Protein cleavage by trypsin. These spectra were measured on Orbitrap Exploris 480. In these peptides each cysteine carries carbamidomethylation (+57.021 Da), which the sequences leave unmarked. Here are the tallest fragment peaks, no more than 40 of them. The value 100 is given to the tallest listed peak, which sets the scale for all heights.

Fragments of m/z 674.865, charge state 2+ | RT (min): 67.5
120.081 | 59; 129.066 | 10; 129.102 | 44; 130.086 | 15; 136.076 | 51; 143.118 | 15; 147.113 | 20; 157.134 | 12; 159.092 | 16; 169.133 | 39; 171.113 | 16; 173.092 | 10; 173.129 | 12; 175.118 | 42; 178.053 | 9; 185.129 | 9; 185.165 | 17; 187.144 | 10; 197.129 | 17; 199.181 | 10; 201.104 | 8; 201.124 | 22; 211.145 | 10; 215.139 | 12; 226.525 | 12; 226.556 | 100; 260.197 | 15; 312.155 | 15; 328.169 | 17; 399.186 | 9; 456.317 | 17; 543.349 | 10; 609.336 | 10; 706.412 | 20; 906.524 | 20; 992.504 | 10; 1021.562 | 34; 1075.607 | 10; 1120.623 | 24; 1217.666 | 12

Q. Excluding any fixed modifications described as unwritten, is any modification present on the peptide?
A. No, none to report.

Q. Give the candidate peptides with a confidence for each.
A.
* MPVDSIYSPVLK | 99%

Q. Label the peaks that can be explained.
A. 129.102 y1-18, 130.086 y1-17, 136.076 immonium Y, 147.113 y1, 201.104 a2, 260.197 y2, 312.155 internal PVD, 328.169 b3, 399.186 internal PVDS, 456.317 y4, 543.349 y5, 609.336 y11^2, 706.412 y6, 906.524 y8, 1021.562 y9, 1120.623 y10, 1217.666 y11

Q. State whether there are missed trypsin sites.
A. No missed cleavages.

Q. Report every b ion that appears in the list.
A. b3.

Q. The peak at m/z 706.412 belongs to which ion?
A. m/z 706.412, ion y6, the last 6 residues (YSPVLK), charge 1+.